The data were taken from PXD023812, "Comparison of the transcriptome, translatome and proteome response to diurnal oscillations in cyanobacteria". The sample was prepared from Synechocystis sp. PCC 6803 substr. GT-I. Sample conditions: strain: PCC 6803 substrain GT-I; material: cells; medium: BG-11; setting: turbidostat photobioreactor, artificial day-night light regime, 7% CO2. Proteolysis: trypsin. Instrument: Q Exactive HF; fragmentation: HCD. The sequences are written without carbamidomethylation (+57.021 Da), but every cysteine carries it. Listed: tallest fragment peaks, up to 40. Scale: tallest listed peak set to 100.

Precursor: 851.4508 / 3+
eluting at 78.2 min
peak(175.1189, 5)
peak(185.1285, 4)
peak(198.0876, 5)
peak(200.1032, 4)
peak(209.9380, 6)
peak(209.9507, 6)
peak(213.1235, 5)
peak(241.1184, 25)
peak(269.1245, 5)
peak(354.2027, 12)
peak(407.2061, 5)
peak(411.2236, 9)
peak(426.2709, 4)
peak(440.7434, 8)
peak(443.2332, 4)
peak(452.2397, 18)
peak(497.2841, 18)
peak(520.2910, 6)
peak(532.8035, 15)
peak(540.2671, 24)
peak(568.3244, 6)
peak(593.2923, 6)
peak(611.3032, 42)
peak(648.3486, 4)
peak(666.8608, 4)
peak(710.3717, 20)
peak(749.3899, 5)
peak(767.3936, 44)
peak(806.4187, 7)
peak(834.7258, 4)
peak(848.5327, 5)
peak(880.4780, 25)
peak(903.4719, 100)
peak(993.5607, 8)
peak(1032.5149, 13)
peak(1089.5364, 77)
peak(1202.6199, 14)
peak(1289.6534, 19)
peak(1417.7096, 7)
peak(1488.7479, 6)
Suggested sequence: [Delta:H(2)C(2)]-VDLGEAVGIIAAQSIGEPGTQLTMR (confidence 0.90)
Modified residues: an acetaldehyde adduct on the N-terminus
Theoretical neutral mass: 2551.3316 Da
Mass error: -0.4 ppm
Share of listed intensity explained: 85%
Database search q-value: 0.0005
Measured neutral mass: 2551.331 Da
Peak identities:
peak(175.1189, 5) = y1
peak(185.1285, 4) = int. IA
peak(198.0876, 5) = unassigned
peak(200.1032, 4) = int. AQ
peak(209.9380, 6) = unassigned
peak(209.9507, 6) = unassigned
peak(213.1235, 5) = a2
peak(241.1184, 25) = b2
peak(269.1245, 5) = unassigned
peak(354.2027, 12) = b3
peak(407.2061, 5) = y3
peak(411.2236, 9) = b4
peak(426.2709, 4) = unassigned
peak(440.7434, 8) = unassigned
peak(443.2332, 4) = y8-H2O 2+
peak(452.2397, 18) = y8 2+
peak(497.2841, 18) = unassigned
peak(520.2910, 6) = y4
peak(532.8035, 15) = unassigned
peak(540.2671, 24) = b5
peak(568.3244, 6) = unassigned
peak(593.2923, 6) = b6-H2O
peak(611.3032, 42) = b6
peak(648.3486, 4) = y5
peak(666.8608, 4) = unassigned
peak(710.3717, 20) = b7
peak(749.3899, 5) = unassigned
peak(767.3936, 44) = b8
peak(806.4187, 7) = y7
peak(834.7258, 4) = unassigned
peak(848.5327, 5) = unassigned
peak(880.4780, 25) = b9
peak(903.4719, 100) = y8
peak(993.5607, 8) = b10
peak(1032.5149, 13) = y9
peak(1089.5364, 77) = y10
peak(1202.6199, 14) = y11
peak(1289.6534, 19) = y12
peak(1417.7096, 7) = y13
peak(1488.7479, 6) = y14